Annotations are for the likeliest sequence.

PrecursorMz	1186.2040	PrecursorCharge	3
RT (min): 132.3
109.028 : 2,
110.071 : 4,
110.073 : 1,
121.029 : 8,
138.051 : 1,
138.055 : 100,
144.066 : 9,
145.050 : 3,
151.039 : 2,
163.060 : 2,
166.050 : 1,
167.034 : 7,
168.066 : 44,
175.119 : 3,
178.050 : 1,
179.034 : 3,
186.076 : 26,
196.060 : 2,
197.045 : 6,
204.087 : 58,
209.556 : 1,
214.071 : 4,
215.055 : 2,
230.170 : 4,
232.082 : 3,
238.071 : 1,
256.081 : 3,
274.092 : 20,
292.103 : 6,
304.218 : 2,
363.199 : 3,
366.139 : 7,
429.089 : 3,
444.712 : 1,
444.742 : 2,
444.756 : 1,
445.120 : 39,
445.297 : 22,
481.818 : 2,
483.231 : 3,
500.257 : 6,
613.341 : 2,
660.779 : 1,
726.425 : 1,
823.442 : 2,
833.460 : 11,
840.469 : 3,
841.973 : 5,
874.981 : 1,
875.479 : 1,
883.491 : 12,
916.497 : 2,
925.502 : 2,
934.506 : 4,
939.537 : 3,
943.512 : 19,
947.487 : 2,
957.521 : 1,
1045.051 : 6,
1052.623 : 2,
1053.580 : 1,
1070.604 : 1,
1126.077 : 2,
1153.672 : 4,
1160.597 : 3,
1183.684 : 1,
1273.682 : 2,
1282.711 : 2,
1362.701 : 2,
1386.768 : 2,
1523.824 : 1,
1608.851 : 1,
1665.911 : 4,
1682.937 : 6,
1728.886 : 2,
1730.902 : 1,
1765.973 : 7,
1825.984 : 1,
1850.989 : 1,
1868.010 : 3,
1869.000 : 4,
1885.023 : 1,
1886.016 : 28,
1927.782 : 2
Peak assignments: 110.07: Imm-H, 138.06: HexNAc fragment, 144.07: HexNAc fragment, 168.07: HexNAc-2H2O, 175.12: y_1, 186.08: HexNAc-H2O, 204.09: HexNAc, 230.17: whole tag, 274.09: NeuAc-H2O, 292.10: NeuAc, 363.20: y_3, 366.14: HexHexNAc, 483.23: y_4-NH3, 500.26: y_4, 613.34: y_5, 726.43: y_6, 823.44: y_7-NH3, 840.47: y_7, 841.97: Y0²⁺, 939.54: y_8, 943.51: Y1²⁺, 957.52: b_7, 1045.05: Y2²⁺, 1052.62: y_9, 1053.58: b_8-NH3, 1070.60: b_8, 1126.08: Y3²⁺, 1153.67: y_10, 1183.68: b_9, 1282.71: y_11, 1682.94: Y0, 1886.02: Y1
Candidate peptides:
  [TMT6plex]-GN[Glycan:HexNAc3Hex6NeuAc1]ETIVNLIHSTR isolated at M+1 (prob. 0.90)
Formula: C140[13C]4H240N25[15N]O76
Share of listed intensity explained: 66%
Cleavages seen: 10 of 12
Protein: Carboxypeptidase E (CPE, P16870)
Order not shown by the fragments: G1-N2, S11-T12

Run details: The sample analysed here came from Homo sapiens. Cell-free seminal plasma; reduction with TCEP, alkylation with IAA, acetone precipitation, trypsin digestion; TMT 10-plex labelling, C18 clean-up; nano-LC C18 320 min gradient on LTQ-Orbitrap Velos, positive mode, top-50 HCD MS2. Experimental condition: material: seminal plasma. Protease for the digest: trypsin. Fragmentation by HCD; spectra measured on LTQ Orbitrap Velos.